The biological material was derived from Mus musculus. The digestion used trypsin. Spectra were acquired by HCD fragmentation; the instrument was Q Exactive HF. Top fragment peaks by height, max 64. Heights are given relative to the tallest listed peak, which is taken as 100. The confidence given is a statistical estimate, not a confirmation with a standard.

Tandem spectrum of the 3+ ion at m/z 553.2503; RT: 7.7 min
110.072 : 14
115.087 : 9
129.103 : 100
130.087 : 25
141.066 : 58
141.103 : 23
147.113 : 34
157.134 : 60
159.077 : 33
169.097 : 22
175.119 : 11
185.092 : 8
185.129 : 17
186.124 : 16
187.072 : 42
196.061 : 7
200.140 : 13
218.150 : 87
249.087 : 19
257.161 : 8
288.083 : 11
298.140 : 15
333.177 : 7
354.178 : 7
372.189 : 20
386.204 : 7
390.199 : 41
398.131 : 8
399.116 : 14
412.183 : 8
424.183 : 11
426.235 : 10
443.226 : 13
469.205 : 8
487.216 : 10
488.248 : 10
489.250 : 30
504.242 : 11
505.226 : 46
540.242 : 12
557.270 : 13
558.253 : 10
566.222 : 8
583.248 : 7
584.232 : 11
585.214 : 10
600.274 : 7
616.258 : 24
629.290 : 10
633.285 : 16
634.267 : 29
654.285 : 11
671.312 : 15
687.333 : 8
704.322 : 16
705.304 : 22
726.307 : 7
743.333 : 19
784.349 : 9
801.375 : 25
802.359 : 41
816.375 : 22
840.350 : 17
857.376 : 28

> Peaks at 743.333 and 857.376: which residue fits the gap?
The difference is 114.043, which corresponds to asparagine (N), residue mass 114.043.

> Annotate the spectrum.
147.113: y1 +K | 218.150: y2 +A | 333.177: y3 +D | 390.199: y4 +G | 504.242: y5 +N | 633.285: y6 +E | 704.322: y7 +A | 801.375: y8 +P | 187.072: b2 +AD | 443.226: b5 +AGK | 558.253: b6 +D | 629.290: b7 +A | 743.333: b8 +N | 857.376: b9 +N | 129.103: y1-18 | 130.087: y1-17 | 200.140: y2-18 | 372.189: y4-18 | 487.216: y5-17 | 616.258: y6-17 | 784.349: y8-17 | 540.242: b6-18 | 726.307: b8-17 | 840.350: b9-17 | 469.205: b10-17^2 | 654.285: b14-18^2 | 159.077: a2 | 141.103: int PA-28 | 169.097: int PA | 186.124: int GK | 257.161: int AGK | 298.140: int PAE | 412.183: int NPAE | 584.232: int PAENGD

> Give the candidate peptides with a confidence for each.
ADAGKDANNPAENGDAK
Probability: 0.90

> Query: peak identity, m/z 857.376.
Identity of m/z 857.376: b9 - the first 9 residues (ADAGKDANN), charge 1+.